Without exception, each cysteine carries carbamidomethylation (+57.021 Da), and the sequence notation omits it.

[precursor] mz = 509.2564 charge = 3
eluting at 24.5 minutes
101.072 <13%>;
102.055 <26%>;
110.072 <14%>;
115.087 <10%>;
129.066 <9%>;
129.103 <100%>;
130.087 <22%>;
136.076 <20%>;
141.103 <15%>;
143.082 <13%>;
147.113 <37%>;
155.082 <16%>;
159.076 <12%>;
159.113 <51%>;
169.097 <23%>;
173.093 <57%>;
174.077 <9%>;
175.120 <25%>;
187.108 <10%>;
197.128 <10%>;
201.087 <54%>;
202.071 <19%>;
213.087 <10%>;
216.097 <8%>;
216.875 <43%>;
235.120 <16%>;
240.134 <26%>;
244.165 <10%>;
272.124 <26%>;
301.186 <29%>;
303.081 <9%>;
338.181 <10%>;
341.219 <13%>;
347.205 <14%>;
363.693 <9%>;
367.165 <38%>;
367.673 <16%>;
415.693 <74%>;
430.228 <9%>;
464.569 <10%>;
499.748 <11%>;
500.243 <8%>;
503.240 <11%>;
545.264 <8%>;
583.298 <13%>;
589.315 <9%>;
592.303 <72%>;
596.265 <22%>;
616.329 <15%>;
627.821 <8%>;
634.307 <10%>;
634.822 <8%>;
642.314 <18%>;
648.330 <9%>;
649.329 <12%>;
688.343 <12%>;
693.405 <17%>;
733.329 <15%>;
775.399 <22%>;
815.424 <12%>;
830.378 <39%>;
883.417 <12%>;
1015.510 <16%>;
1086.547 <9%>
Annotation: y_1-H2O = 129.103 | y_12^2+ = 592.303 | a_2 = 173.093 | b_2 = 201.087 | y_1 = 147.113 | y_3 = 301.186 | immonium E = 102.055 | internal-AAP = 240.134 | b_3 = 272.124 | y_1-NH3 = 130.087 | y_6 = 642.314 | y_10 = 1015.510 | y_12-H2O^2+ = 583.298 | y_10-NH3^2+ = 499.748 | y_2-NH3 = 187.108 | y_11 = 1086.547 | y_4 = 430.228 | y_13^2+ = 627.821 | y_5 = 545.264
Match: AEAAPATGSKPDEPGK 0.99
Chemical formula: C64H104N18O25
Calculated monoisotopic mass: 1524.7420 Da
Precursor error: +3.5 ppm
Intensity explained: 42%
Bonds covered: 10 of 15
Source protein: Neuromodulin (GAP43, P17677)
Organism: Homo sapiens
Specificity: one end was not made by the enzyme
Stretches of unproven order: A1-E2, T7-K10, P14-G15

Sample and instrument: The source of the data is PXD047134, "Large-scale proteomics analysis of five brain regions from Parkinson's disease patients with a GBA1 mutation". The sample was obtained from Homo sapiens. Conditions of this sample: material: brain tissue; clinical group: idiopathic Parkinson's disease. The digest was prepared with trypsin. Instrument and fragmentation method: Q Exactive HF, HCD.